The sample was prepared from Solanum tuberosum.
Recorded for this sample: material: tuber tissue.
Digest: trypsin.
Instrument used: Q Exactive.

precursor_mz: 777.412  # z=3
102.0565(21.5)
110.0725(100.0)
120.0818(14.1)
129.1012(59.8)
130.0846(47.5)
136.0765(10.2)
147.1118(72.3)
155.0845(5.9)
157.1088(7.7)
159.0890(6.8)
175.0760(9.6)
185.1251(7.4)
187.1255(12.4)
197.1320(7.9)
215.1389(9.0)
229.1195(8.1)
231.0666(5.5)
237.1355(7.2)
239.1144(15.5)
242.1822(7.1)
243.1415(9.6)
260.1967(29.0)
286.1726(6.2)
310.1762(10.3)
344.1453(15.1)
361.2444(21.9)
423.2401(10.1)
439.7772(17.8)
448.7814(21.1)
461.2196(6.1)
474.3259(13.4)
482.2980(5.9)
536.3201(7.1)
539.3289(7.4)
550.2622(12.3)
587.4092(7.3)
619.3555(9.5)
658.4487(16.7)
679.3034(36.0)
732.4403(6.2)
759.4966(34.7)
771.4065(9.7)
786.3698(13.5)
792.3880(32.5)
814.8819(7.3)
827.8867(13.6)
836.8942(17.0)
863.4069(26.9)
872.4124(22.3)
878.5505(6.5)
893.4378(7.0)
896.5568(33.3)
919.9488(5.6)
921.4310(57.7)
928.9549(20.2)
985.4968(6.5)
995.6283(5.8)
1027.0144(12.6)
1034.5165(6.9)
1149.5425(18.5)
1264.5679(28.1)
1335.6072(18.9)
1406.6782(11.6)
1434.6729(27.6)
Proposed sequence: RYTEELELDDAVHTAILTLK (high, 99%)
PTMs: none
Formula: C103H168N26O35
Explained intensity: 86%
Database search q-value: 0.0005
Neutral mass: 2329.214 Da
Residues whose order the peaks leave open: R1-E4
Peak annotations:
102.0565 E immonium
110.0725 H immonium
129.1012 y1-H2O
130.0846 y1-NH3
136.0765 Y immonium
147.1118 y1
215.1389 internal LT
229.1195 internal LD
237.1355 internal VH
239.1144 internal HT
260.1967 y2
344.1453 internal LDD
361.2444 y3
439.7772 y8-H2O²⁺
448.7814 y8²⁺
461.2196 b7²⁺
474.3259 y4
550.2622 b4
587.4092 y5
658.4487 y6
679.3034 b5
759.4966 y7
771.4065 precursor-H2O³⁺
786.3698 b13²⁺
792.3880 b6
827.8867 b14-H2O²⁺
836.8942 b14²⁺
863.4069 b15-H2O²⁺
872.4124 b15²⁺
878.5505 y8-H2O
893.4378 a7
896.5568 y8
919.9488 b16-H2O²⁺
921.4310 b7
928.9549 b16²⁺
985.4968 b17²⁺
995.6283 y9
1027.0144 b18-H2O²⁺
1034.5165 b8
1149.5425 b9
1264.5679 b10
1335.6072 b11
1406.6782 a12
1434.6729 b12